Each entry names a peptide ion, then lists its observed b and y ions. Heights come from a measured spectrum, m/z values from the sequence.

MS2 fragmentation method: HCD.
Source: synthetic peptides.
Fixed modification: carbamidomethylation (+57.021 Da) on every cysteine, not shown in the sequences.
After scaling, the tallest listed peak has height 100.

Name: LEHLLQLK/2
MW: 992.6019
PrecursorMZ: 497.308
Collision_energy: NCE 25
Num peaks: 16
147.113 7 y1
243.134 10 b2
260.197 5 y2
367.713 1 b6²⁺
376.245 100 y6²⁺
380.193 14 b3
388.255 4 y3
440.766 15 y7²⁺
493.277 8 b4
501.340 14 y4
606.361 4 b5
614.424 19 y5
734.420 7 b6
751.482 26 y6
847.504 6 b7
880.525 3 y7

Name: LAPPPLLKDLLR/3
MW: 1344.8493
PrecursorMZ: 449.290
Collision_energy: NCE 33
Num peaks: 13
175.119 6 y1
185.128 14 b2
288.203 2 y2
401.287 10 y3
484.319 37 y8²⁺
516.314 13 y4
532.845 100 y9²⁺
581.371 34 y10²⁺
644.409 7 y5
757.493 6 y6
870.577 3 y7
967.630 25 y8
1064.683 7 y9

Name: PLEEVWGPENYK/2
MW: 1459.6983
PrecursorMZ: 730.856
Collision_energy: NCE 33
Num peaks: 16
147.113 28 y1
211.144 91 b2
310.176 14 y2
340.187 64 b3
424.219 27 y3
469.229 95 b4
568.298 35 b5
650.314 52 y5
707.336 100 y6
754.377 6 b6
811.398 8 b7
893.415 92 y7
992.484 27 y8
1121.526 17 y9
1250.569 36 y10
1363.653 15 y11

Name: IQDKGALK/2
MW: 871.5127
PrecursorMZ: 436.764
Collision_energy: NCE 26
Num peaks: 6
147.113 100 y1
242.150 28 b2
260.197 12 y2
357.177 23 b3
516.350 11 y5
631.377 52 y6

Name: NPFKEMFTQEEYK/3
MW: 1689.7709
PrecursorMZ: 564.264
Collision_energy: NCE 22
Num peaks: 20
147.113 27 y1
212.103 16 b2
310.176 47 y2
348.664 9 y5²⁺
399.187 43 y6²⁺
439.219 10 y3
447.713 28 b7²⁺
472.722 26 y7²⁺
498.236 22 b8²⁺
562.266 7 b9²⁺
568.261 65 y4
666.811 29 y10²⁺
691.308 17 b11²⁺
696.320 76 y5
740.345 76 y11²⁺
747.349 23 b6
788.871 53 y12²⁺
797.368 100 y6
894.418 20 b7
944.436 27 y7

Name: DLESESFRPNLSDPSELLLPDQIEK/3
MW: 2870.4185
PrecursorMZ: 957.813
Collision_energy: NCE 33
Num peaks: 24
147.113 5 y1
229.118 31 b2
276.155 4 y2
358.161 13 b3
365.193 2 y6²⁺
389.239 6 y3
445.193 5 b4
517.298 11 y4
691.382 2 y12²⁺
729.378 100 y6
842.462 46 y7
954.502 1 y17²⁺
955.546 17 y8
964.437 13 b8
1068.630 8 y9
1175.533 2 b10
1197.672 3 y10
1257.640 2 y22²⁺
1284.705 2 y11
1288.617 3 b11
1375.649 6 b12
1378.703 2 y24²⁺
1381.757 4 y12
1490.676 18 b13

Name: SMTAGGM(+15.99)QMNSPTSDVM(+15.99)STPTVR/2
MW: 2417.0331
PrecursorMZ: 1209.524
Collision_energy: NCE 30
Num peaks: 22
175.119 24 y1
219.080 3 b2
274.187 7 y2
320.127 3 b3
375.235 2 y3
472.288 100 y4
505.208 2 b6
573.336 17 y5
652.243 3 b7
660.367 27 y6
780.302 3 b8
807.403 21 y7
906.471 14 y8
911.342 6 b9
1021.498 12 y9
1025.385 3 b10
1108.530 16 y10
1112.417 7 b11
1209.578 15 y11
1306.631 61 y12
1393.663 20 y13
1507.706 15 y14